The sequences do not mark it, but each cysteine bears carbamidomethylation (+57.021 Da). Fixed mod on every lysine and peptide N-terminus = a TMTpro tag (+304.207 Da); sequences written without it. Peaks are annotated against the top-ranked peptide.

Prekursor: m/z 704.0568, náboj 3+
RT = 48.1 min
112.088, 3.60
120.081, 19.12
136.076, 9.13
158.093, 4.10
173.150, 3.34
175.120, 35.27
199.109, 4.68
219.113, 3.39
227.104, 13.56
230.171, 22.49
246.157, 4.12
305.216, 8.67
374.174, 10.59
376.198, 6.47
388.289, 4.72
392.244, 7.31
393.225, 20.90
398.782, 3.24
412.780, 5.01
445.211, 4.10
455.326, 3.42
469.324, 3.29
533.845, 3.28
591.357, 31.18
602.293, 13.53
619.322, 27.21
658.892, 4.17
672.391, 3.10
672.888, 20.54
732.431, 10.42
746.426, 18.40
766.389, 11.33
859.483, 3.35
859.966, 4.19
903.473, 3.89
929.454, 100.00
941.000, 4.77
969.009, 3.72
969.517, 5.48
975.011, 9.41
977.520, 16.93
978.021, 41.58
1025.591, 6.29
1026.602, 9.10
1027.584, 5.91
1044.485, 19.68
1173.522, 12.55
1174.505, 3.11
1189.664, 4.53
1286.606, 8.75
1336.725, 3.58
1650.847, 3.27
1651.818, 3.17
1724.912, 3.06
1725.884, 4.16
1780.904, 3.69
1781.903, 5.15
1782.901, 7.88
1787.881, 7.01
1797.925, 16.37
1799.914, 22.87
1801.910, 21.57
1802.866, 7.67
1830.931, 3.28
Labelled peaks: 175.120 [y1] | 246.157 [y2] | 393.225 [y3] | 619.322 [y5] | 766.389 [y6] | 929.454 [y7] | 1044.485 [y8] | 1173.522 [y9] | 1286.606 [y10] | 859.966 [y11(2+)] | 392.244 [b1] | 412.780 [b2(2+)] | 469.324 [b3(2+)] | 533.845 [b4(2+)] | 591.357 [b5(2+)] | 672.888 [b6(2+)] | 746.426 [b7(2+)] | 859.483 [b9(2+)] | 158.093 [y1-NH3] | 376.198 [y3-NH3] | 602.293 [y5-NH3] | 199.109 [internal-PE-CO] | 219.113 [internal-FA] | 227.104 [internal-PE] | 374.174 [internal-FPE] | 445.211 [internal-PEFA] | 112.088 [imm R-NH3] | 120.081 [imm F] | 136.076 [imm Y] | 305.216 [cleaved tag]
Candidate: SKIEDYFPEFAR
Certainty: 99%
Molecular formula: C86[13C]14H150N18[15N]4O27
Bond coverage: 10 of 11
Protein match: Guanine nucleotide-binding protein G(s) subunit alpha isoforms XLas (Gnas, Q6R0H7)
Protein positions: 1045-1056
Protein's organism: Mus musculus

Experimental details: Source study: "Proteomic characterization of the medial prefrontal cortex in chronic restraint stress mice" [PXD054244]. Organism(s): Mus musculus. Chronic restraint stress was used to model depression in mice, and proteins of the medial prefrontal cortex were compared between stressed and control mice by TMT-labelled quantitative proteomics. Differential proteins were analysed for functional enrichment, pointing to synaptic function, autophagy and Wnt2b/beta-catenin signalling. Sample conditions: material: medial prefrontal cortex. Cleavage enzyme: trypsin. Instrument for these spectra: Orbitrap Fusion Lumos.